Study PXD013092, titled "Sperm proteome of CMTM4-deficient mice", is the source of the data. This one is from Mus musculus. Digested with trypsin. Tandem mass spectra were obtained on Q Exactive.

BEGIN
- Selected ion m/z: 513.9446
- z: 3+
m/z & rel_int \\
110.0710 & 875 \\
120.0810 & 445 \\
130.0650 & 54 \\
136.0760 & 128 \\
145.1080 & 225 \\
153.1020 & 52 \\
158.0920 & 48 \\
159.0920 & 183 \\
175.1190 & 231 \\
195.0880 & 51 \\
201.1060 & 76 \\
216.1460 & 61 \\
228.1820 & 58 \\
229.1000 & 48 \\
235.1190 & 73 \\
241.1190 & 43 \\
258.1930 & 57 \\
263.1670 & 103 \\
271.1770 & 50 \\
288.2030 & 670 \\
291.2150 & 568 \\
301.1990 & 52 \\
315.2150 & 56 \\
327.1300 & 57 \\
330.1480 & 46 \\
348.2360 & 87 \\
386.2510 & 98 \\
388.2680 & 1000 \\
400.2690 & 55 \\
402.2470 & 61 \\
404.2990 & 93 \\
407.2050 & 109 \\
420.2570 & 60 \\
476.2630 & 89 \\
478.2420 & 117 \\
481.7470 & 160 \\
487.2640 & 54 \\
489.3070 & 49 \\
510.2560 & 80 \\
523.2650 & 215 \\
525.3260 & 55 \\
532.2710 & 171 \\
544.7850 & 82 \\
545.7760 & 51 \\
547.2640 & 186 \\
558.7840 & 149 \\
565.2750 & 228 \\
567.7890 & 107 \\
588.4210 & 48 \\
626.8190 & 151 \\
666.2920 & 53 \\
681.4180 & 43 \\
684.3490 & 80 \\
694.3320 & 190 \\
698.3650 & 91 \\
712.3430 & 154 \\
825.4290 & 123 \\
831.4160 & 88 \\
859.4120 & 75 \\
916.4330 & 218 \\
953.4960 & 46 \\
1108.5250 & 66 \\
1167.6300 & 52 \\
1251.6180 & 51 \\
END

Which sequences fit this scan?
1. [iTRAQ4plex]-FDASFFGVHPK[iTRAQ4plex] | near certain, 99%

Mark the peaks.
Imm-H: 110.0710
Imm-F: 120.0810
cleaved tag: 145.1080
int. HP: 235.1190
y(3)^2: 263.1670
y(1): 291.2150
y(2): 388.2680
b(2): 407.2050
b(3): 478.2420
y(3): 525.3260
b(4)-H2O: 547.2640
b(4): 565.2750
y(5): 681.4180
a(5): 684.3490
b(5)-H2O: 694.3320
b(5): 712.3430
a(6): 831.4160
b(6): 859.4120
b(7): 916.4330

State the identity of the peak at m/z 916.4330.
You are looking at b(7) at m/z 916.4330, which corresponds to the first 7 residues (FDASFFG), charge 1+.